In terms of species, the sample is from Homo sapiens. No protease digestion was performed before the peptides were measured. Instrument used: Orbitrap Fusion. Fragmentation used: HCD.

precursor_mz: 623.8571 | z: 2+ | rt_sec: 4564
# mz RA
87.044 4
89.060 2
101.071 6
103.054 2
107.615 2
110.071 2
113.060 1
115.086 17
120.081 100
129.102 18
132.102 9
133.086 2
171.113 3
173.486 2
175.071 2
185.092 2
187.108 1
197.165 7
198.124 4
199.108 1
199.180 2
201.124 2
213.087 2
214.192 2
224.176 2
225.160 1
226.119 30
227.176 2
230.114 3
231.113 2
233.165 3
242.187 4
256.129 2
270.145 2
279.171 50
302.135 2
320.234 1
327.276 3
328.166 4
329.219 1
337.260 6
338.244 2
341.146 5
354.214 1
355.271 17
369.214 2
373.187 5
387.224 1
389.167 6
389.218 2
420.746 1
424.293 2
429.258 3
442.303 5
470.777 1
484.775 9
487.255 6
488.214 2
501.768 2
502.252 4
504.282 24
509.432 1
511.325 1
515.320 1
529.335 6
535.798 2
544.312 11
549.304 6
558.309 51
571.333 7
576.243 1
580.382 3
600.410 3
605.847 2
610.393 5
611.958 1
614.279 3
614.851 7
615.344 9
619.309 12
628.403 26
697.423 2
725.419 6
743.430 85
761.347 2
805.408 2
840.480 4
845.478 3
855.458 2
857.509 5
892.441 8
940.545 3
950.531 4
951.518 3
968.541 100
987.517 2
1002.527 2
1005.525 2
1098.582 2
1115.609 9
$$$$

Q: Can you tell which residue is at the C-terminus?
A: Leucine or isoleucine [L/I].

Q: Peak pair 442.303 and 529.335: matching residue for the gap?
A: The difference is 87.032, which corresponds to serine (S), residue mass 87.032.

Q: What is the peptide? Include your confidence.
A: KLISSVDPQFL
Match confidence: 99%

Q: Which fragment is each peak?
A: 101.071 [immonium Q] | 120.081 [immonium F] | 132.102 [y1+] | 175.071 [internal-SS] | 185.092 [internal-DP-CO] | 187.108 [internal-SV] | 198.124 [internal-PQ-CO] | 199.180 [internal-LI-CO] | 201.124 [internal-IS] | 213.087 [internal-DP] | 214.192 [a2+] | 224.176 [b2-H2O+] | 225.160 [b2-NH3+] | 226.119 [internal-PQ] | 227.176 [internal-LI] | 242.187 [b2+] | 279.171 [y2+] | 302.135 [internal-SVD] | 327.276 [a3+] | 337.260 [b3-H2O+] | 338.244 [b3-NH3+] | 341.146 [internal-DPQ] | 355.271 [b3+] | 373.187 [internal-PQF] | 387.224 [internal-ISSV] | 389.167 [internal-SSVD] | 389.218 [y3-H2O+] | 420.746 [b8++] | 424.293 [b4-H2O+] | 442.303 [b4+] | 484.775 [b9++] | 487.255 [y4-NH3+] | 488.214 [internal-DPQF] | 504.282 [y4+] | 511.325 [b5-H2O+] | 529.335 [b5+] | 549.304 [b10-H2O++] | 558.309 [b10++] | 600.410 [a6+] | 610.393 [b6-H2O+] | 614.851 [precursor-H2O++] | 615.344 [precursor-NH3++] | 619.309 [y5+] | 628.403 [b6+] | 725.419 [b7-H2O+] | 743.430 [b7+] | 805.408 [y7+] | 840.480 [b8+] | 892.441 [y8+] | 940.545 [a9+] | 950.531 [b9-H2O+] | 951.518 [b9-NH3+] | 968.541 [b9+] | 987.517 [y9-H2O+] | 1005.525 [y9+] | 1098.582 [b10-NH3+] | 1115.609 [b10+]